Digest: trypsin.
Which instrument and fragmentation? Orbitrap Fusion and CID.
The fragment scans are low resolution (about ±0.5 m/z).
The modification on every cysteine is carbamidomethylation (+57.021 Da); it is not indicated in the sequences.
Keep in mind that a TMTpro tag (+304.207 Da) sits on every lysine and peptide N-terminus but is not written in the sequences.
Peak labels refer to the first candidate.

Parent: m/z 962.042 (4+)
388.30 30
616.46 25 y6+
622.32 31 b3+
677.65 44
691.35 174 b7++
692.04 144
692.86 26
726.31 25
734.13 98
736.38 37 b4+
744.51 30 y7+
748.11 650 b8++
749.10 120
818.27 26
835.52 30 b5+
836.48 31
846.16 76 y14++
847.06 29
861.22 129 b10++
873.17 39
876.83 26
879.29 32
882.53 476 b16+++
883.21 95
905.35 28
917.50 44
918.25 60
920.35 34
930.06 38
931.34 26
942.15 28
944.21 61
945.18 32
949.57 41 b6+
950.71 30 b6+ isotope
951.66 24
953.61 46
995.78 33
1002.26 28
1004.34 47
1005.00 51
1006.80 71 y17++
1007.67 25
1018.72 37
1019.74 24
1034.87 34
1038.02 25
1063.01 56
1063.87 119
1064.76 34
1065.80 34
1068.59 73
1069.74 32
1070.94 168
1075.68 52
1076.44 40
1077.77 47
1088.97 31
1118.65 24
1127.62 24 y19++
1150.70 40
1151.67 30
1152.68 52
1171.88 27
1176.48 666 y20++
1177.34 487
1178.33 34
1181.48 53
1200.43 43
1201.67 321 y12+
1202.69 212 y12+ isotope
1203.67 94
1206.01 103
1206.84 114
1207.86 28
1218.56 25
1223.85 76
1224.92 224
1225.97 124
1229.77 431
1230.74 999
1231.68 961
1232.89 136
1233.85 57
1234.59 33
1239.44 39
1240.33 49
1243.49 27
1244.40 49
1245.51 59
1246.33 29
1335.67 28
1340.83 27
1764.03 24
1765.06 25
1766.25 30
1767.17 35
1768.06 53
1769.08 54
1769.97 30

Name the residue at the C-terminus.
R, that is, arginine.

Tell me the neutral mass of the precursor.
Computed: 3844.139 Da. Method: (m/z − 1.00728) × 4.

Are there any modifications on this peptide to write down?
No reportable modification.

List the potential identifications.
1. STENVNKLPELSSFGKPSSSVQGTGLIR | 99%